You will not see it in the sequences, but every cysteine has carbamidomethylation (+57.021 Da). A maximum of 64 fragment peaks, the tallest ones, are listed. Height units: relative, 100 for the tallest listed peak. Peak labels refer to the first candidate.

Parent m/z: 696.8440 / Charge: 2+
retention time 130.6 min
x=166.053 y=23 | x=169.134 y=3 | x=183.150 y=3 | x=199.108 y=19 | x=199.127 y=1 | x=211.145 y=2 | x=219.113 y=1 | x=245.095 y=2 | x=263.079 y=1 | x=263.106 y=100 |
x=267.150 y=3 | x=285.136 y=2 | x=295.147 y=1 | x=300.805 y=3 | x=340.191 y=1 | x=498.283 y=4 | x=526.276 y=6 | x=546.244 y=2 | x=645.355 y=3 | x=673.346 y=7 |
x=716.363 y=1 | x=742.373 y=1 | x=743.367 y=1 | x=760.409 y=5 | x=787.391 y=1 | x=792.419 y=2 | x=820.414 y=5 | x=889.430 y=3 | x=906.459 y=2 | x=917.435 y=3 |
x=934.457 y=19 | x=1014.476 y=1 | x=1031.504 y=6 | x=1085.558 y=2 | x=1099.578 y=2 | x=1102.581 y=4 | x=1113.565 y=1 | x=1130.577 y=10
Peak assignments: 166.053 y1+, 199.108 y2-CH4SO+, 219.113 b2+, 245.095 y2-H2O+, 263.106 y2+, 267.150 int FF-CO, 285.136 int HF, 295.147 int FF, 498.283 a5+, 526.276 b5+, 546.244 int HFFN, 645.355 a6+, 673.346 b6+, 792.419 a7+, 820.414 b7+, 906.459 a8+, 917.435 b8-NH3+, 934.457 b8+, 1014.476 b9-NH3+, 1031.504 b9+, 1102.581 a10+, 1130.577 b10+
Interpretation: FAGLHFFNPVPM[+15.9949]
How sure: 98%
Formula: C68H93N15O15S
Theoretical neutral mass: 1391.6696 Da
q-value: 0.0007
Neutral mass: 1391.673 Da
Residues the ladder does not order: F1-A2, G3-H5

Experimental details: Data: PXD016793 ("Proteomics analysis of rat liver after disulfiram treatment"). Taxonomy: Rattus norvegicus. Conditions of this sample: strain: Sprague-Dawley; material: liver; treatment: none (standard diet alone); dose: 0 mg/kg body weight; medium: standard diet; time: 12 weeks. Proteins were digested with trypsin. Setup: Q Exactive, HCD.